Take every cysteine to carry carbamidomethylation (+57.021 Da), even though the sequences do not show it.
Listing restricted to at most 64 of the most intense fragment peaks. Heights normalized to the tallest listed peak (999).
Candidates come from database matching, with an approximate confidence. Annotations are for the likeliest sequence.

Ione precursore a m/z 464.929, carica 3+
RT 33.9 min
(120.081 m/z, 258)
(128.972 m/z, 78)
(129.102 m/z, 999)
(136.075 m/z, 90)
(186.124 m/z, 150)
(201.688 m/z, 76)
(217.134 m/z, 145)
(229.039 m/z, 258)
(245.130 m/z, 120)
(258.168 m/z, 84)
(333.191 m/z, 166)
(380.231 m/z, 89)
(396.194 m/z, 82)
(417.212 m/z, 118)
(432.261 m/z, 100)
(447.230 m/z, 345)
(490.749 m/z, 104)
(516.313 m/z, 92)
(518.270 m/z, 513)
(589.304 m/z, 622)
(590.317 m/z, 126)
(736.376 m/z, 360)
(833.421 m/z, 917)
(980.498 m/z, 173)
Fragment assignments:
ion	m/z
y3 +SRA	333.19
y4 +N	447.23
y5 +A	518.27
y6 +A	589.30
y7 +F	736.38
y8 +P	833.42
y8++	417.21
y9 +F	980.50
y9++	490.75
int. GK	186.12
int. FP-CO	217.13
int. FP	245.13
int. VGKF	432.26
immonium F	120.08
ID: KVGKFPFAANSRA (99%)
Modified residues: none
Source protein: Dihydrolipoyl dehydrogenase, mitochondrial (DLD, P09622)
Location: 417-429
Protein's organism: Homo sapiens
Precursor neutral mass: 1391.765 Da
Order not shown by the fragments: K1-K4, S11-A13

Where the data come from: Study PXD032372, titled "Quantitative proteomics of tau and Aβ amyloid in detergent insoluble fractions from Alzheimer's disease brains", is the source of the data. Sample organism: Homo sapiens. The sample: material: frontal cortex; clinical group: Alzheimer's disease. Cleavage enzyme: Lys-N. Spectra were recorded on Orbitrap Eclipse using HCD fragmentation.